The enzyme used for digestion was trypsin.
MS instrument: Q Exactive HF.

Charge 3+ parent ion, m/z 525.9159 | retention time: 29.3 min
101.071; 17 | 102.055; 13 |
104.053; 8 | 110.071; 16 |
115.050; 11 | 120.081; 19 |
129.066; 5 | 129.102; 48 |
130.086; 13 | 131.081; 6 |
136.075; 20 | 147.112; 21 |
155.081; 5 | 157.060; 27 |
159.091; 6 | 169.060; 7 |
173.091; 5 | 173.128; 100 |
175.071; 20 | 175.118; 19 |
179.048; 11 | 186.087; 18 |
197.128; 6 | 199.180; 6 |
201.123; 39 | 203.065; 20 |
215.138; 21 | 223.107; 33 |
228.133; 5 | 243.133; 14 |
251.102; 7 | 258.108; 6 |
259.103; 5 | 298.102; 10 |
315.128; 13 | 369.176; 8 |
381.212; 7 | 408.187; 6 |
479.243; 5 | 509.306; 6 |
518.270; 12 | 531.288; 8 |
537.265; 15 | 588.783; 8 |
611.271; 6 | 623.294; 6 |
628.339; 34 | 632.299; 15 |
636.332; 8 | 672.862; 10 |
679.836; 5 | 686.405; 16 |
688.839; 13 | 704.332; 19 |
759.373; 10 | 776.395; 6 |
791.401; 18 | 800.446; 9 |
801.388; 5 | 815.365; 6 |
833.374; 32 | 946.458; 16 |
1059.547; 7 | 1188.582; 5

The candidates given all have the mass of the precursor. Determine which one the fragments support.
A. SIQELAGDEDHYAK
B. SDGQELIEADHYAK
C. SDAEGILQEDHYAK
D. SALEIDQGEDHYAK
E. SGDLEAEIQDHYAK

The answer is SDGQELIEADHYAK, option B.

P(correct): 0.99
Fragment ions:
- 147.112: y1+
- 381.212: y3+
- 518.270: y4+
- 704.332: y6+
- 833.374: y7+
- 946.458: y8+
- 1059.547: y9+
- 1188.582: y10+
- 203.065: b2+
- 129.102: y1-H2O+
- 130.086: y1-NH3+
- 201.123: y2-NH3+
- 815.365: y7-H2O+
- 408.187: y7-H2O++
- 175.071: a2+
- 315.128: internal-GQE
- 101.071: imm(Q)
- 102.055: imm(E)
- 110.071: imm(H)
- 136.075: imm(Y)